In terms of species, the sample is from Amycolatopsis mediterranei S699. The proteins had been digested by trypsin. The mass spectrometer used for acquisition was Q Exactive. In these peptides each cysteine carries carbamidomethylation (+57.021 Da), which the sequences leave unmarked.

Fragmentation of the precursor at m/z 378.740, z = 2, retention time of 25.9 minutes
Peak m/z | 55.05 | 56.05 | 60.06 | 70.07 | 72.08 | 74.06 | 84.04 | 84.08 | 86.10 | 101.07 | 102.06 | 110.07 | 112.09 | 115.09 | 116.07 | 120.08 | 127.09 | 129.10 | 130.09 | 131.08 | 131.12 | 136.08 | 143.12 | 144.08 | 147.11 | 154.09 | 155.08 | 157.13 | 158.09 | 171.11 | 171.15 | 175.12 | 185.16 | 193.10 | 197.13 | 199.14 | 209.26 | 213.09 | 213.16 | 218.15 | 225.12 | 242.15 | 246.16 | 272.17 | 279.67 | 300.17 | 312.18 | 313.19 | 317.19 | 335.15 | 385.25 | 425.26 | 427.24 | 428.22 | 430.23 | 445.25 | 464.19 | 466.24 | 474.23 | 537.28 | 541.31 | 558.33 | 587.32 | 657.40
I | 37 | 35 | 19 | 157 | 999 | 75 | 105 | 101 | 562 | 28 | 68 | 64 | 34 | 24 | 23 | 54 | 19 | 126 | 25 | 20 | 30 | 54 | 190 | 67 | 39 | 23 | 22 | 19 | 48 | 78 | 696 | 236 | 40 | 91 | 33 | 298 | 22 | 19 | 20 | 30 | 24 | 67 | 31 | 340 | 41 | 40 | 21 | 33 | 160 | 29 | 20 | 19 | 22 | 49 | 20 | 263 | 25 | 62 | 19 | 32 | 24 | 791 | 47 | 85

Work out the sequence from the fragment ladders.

Since the precursor at m/z 378.740 has charge 2+, its neutral mass is 755.465 Da.

y ions read from the C-terminal end; the starting point is water plus a proton (19.018):
y1 175.12: +156.10 = R
y2 246.16: +71.04 = A
y3 317.19: +71.03 = A
y4 445.25: +128.06 = Q
y5 558.33: +113.08 = L/I
y6 657.40: +99.07 = V
Delta mass, final y ion to intact peptide (MH+): 99.07 = V

Spectrum assigned to VVLQAAR (calc. 755.465 Da). These steps cannot tell L from I.

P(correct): 0.99
Marked peaks: 175.12 y1 | 246.16 y2 | 317.19 y3 | 445.25 y4 | 558.33 y5 | 279.67 y5^2 | 657.40 y6 | 199.14 b2 | 158.09 y1-17 | 300.17 y3-17 | 427.24 y4-18 | 428.22 y4-17 | 541.31 y5-17 | 171.15 a2 | 185.16 int(VL-28) | 213.16 int(VL) | 242.15 int(LQ) | 313.19 int(LQA) | 72.08 V immonium | 84.04 Q-17 immonium | 86.10 L/I immonium | 101.07 Q immonium | 112.09 R-17 immonium